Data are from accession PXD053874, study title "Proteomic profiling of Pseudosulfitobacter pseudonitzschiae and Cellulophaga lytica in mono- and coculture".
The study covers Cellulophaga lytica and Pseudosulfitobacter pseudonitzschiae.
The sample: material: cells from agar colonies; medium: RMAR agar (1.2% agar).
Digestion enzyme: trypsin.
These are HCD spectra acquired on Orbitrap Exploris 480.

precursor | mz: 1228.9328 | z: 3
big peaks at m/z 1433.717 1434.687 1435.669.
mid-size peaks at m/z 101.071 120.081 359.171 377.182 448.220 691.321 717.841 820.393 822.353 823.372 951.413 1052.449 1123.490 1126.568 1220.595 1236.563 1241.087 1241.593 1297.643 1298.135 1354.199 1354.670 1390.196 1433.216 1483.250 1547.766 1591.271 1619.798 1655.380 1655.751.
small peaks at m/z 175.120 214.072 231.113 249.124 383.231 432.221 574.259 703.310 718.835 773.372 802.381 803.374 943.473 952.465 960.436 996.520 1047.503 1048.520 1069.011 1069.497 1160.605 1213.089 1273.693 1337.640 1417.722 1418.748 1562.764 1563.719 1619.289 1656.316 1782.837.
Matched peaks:
y1	175.12
y3	432.22
y6	691.32
y7	822.35
y8	951.41
y9	1052.45
y10	1123.49
y11	1236.56
y12	1337.64
y13	1434.69
y13 2+	717.84
y16	1782.84
y20 2+	1069.01
y23 2+	1241.09
y24 2+	1297.64
y25 2+	1354.20
y27 2+	1433.22
y31 2+	1619.29
b2	249.12
b3	377.18
b4	448.22
b8	820.39
b14	1417.72
b2-H2O	231.11
b3-H2O	359.17
b6-H2O	574.26
b7-H2O	703.31
b8-H2O	802.38
b10-H2O	960.44
b19-NH3 2+	943.47
int PTLA	383.23
imm Q	101.07
imm F	120.08
y23 2+ iso1	1241.59
y24 2+ iso1	1298.14
y27 2+ iso1	1433.72
Candidates, best first:
1. FTQAGSEVSALLGRMPSAVGYQPTLATEMGAMQER 0.99
Modified residues: none
Elemental formula: C157H254N44O52S3
Theoretical neutral mass: 3683.7746 Da
Cleavages seen: 20 of 34
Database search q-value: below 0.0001
Source protein: ATP synthase subunit beta (atpD, F0RER9)
Order not fixed by the main ion series: F1-T2, G5-V8, S9-A10, G13-R14, P16-V19, G20-Q22, G30-M32, Q33-E34